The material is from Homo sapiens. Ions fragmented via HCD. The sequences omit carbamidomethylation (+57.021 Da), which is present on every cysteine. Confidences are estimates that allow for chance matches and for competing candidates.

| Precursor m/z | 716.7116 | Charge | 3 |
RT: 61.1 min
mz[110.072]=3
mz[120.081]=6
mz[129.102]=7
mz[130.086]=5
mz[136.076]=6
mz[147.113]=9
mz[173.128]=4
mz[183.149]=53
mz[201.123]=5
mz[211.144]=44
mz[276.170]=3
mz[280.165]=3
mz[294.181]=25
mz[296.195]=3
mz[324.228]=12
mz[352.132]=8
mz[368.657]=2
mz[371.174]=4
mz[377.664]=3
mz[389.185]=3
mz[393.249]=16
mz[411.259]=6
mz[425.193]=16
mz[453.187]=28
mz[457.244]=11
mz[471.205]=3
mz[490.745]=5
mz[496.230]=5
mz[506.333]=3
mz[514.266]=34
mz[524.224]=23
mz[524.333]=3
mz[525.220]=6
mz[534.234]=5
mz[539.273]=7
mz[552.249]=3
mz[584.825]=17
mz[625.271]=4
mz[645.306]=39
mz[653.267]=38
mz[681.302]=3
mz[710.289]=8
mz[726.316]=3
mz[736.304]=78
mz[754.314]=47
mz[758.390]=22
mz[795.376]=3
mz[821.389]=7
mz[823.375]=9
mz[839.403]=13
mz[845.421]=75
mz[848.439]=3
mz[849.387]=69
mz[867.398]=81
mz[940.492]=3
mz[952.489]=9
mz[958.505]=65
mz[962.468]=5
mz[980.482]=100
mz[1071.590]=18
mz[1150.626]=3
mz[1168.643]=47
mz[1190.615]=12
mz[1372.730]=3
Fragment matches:
- y1 +K, 147.113
- y2 +F, 294.181
- y3 +Y, 457.244
- y4 +G, 514.266
- y5 +M, 645.306
- y6 +L, 758.390
- y7 +S, 845.421
- y8 +L, 958.505
- y9 +L, 1071.590
- y10 +P, 1168.643
- y10^2+, 584.825
- b4, 453.187
- b5 +A, 524.224
- b6 +E, 653.267
- b7 +T, 754.314
- b7^2+, 377.664
- b8 +L, 867.398
- b9 +L, 980.482
- b9^2+, 490.745
- b10^2+ +P, 539.273
- b11 +L, 1190.615
- y1-H2O, 129.102
- y1-NH3, 130.086
- y2-H2O, 276.170
- y8-H2O, 940.492
- y10-H2O, 1150.626
- b7-H2O, 736.304
- b7-H2O^2+, 368.657
- b8-H2O, 849.387
- b8-H2O^2+, 425.193
- b9-H2O, 962.468
- b13-H2O, 1372.730
- a5, 496.230
- a6, 625.271
- a7, 726.316
- a8, 839.403
- a9, 952.489
- internal LS-CO, 173.128
- internal LP-CO, 183.149
- internal LS, 201.123
- internal LP, 211.144
- internal LLP, 324.228
- internal MGY, 352.132
- internal SLMG, 389.185
- internal PLLS, 411.259
- H immonium, 110.072
- F immonium, 120.081
- Y immonium, 136.076
Sequence: (-17.03)-QFGHAETLLPLLSLMGYFK (99%)
Precursor mass error: +0.2 ppm
Bonds covered: 15 of 18
Organism: Homo sapiens
Measured neutral mass: 2147.113 Da
Residues the ladder does not order: Q1-H4